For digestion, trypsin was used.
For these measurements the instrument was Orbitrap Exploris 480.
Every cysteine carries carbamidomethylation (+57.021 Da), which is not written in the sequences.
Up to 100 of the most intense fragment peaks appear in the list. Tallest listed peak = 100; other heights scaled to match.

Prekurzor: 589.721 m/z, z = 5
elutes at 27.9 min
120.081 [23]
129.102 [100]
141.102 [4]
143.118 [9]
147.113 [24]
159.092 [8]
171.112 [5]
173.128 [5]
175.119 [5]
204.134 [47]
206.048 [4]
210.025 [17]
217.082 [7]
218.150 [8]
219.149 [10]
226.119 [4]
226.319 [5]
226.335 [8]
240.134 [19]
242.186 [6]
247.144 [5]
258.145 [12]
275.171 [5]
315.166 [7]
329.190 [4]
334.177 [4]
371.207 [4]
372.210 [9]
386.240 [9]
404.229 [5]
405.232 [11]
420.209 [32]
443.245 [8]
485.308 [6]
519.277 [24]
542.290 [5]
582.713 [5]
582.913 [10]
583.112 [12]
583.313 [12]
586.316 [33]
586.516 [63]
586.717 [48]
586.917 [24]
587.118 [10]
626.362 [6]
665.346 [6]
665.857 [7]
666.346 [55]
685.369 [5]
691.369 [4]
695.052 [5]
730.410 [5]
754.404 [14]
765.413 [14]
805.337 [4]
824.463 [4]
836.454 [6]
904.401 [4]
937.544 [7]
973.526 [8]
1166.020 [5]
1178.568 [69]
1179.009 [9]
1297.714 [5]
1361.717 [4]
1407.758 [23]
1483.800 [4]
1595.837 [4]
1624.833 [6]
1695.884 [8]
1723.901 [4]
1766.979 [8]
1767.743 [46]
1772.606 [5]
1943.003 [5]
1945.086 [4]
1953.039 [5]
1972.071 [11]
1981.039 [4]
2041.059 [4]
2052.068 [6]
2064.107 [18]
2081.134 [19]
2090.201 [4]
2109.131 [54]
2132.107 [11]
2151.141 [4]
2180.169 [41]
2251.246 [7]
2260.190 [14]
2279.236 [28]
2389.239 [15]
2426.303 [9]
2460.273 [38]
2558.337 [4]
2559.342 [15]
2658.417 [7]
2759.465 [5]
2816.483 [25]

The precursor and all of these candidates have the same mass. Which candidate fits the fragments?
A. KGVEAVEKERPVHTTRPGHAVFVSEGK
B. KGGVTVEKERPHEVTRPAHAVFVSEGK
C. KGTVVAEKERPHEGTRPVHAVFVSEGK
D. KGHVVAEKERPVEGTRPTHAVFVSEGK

Option C: KGTVVAEKERPHEGTRPVHAVFVSEGK. Matched b and y ion counts: 17 for A, 16 for B, 23 for C and 18 for D.

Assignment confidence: 0.99
Peak identities: [(120.08, "F immonium"), (129.10, "y1-18"), (143.12, "int VA-28"), (147.11, "y1"), (171.11, "int VA"), (204.13, "y2"), (217.08, "int SE"), (219.15, "int VF-28"), (240.13, "int EK-18"), (247.14, "int VF"), (258.15, "int EK"), (315.17, "y3-18"), (334.18, "int FVS"), (386.24, "b4"), (420.21, "y4"), (485.31, "b5"), (519.28, "y5"), (586.32, "prec-17^5"), (586.52, "prec-17^5+i"), (586.72, "prec-17^5+2i"), (586.92, "prec-17^5+3i"), (666.35, "y6"), (765.41, "y7"), (836.45, "y8"), (1483.80, "y14"), (1972.07, "b18"), (2081.13, "a19"), (2109.13, "b19"), (2132.11, "y19"), (2180.17, "b20"), (2251.25, "a21"), (2260.19, "y20"), (2279.24, "b21"), (2389.24, "y21"), (2426.30, "b22"), (2460.27, "y22"), (2559.34, "y23"), (2658.42, "y24"), (2759.47, "y25"), (2816.48, "y26")]